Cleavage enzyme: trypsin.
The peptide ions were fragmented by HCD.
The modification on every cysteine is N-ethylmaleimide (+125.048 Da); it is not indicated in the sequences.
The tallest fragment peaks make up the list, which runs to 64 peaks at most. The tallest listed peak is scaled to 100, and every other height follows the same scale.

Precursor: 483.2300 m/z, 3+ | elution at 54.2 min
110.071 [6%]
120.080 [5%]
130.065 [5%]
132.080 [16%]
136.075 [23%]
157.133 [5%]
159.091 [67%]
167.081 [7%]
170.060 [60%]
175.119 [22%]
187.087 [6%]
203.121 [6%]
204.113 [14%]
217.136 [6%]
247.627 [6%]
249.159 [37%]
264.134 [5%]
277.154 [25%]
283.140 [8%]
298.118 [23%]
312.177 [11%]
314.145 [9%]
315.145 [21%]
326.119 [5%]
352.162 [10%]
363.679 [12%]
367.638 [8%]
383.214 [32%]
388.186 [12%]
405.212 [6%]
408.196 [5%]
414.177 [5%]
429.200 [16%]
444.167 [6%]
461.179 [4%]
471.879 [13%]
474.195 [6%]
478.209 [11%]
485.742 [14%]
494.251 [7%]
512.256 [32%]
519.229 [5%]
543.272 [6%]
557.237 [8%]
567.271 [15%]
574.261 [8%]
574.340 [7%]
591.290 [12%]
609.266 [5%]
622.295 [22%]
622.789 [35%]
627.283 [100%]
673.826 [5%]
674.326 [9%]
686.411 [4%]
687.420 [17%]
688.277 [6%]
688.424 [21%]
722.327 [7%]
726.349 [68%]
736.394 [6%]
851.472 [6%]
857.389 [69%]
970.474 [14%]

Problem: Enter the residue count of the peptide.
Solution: Residue count: 11.

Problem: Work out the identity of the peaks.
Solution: 175.119 (y1), 312.177 (y2), 383.214 (y3), 512.256 (y4), 627.283 (y5), 314.145 (y5 2+), 726.349 (y6), 363.679 (y6 2+), 857.389 (y7), 429.200 (y7 2+), 970.474 (y8), 485.742 (y8 2+), 567.271 (y9 2+), 315.145 (b2), 478.209 (b3), 591.290 (b4), 722.327 (b5), 247.627 (y4-H2O 2+), 609.266 (y5-H2O), 622.295 (y10-H2O 2+), 622.789 (y10-NH3 2+), 298.118 (b2-NH3), 461.179 (b3-NH3), 574.261 (b4-NH3), 249.159 (YL-CO internal), 277.154 (YL internal), 405.212 (QYL internal), 408.196 (YLM internal), 110.071 (Imm-H), 136.075 (Imm-Y), 159.091 (Imm-W)

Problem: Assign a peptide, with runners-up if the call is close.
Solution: WQYLMVDEAHR (confidence 99%)